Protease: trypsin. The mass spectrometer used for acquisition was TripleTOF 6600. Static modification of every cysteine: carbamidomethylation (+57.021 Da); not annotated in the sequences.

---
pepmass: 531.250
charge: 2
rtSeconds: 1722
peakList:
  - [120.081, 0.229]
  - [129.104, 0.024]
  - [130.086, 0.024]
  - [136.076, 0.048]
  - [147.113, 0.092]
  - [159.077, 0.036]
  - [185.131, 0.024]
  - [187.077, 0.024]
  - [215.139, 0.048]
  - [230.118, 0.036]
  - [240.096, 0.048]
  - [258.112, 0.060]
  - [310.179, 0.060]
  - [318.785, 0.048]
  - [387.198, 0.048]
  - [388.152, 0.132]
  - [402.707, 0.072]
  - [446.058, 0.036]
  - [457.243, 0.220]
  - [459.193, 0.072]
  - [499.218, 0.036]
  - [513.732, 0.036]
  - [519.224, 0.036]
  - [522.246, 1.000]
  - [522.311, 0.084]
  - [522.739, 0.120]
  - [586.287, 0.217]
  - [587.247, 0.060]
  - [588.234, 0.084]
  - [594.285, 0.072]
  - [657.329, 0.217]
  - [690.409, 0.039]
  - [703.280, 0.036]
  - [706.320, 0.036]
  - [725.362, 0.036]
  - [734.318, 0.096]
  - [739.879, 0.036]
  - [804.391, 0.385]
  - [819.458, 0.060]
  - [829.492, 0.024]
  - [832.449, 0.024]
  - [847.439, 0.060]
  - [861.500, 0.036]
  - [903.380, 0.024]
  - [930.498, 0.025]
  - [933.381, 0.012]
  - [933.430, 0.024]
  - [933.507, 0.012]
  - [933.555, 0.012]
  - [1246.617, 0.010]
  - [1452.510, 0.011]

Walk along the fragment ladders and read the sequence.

Precursor at m/z 531.250 and 2+, hence neutral mass 1060.485 Da.

y series, C-terminal end first, starting from the mass of water plus a proton (19.018):
y1 147.113: +128.095 = K
y2 310.179: +163.066 = Y
y3 457.243: +147.064 = F
y4 586.287: +129.044 = E
y5 657.329: +71.042 = A
y6 804.391: +147.062 = F
y7 933.430: +129.039 = E
MH+ minus the last y ion: 128.06 = Q

Matched to QEFAEFYK, 1060.487 Da calc.

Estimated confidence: 0.99
Peak annotations:
m/z 147.113: y1
m/z 310.179: y2
m/z 457.243: y3
m/z 586.287: y4
m/z 657.329: y5
m/z 804.391: y6
m/z 402.707: y6²⁺
m/z 933.430: y7
m/z 258.112: b2
m/z 129.104: y1-H2O
m/z 130.086: y1-NH3
m/z 240.096: b2-H2O
m/z 388.152: b3-NH3
m/z 459.193: b4-NH3
m/z 587.247: b5-H2O
m/z 588.234: b5-NH3
m/z 734.318: b6-H2O
m/z 230.118: a2
m/z 522.246: p-H2O²⁺
m/z 522.739: p-NH3²⁺
m/z 120.081: Imm-F
m/z 136.076: Imm-Y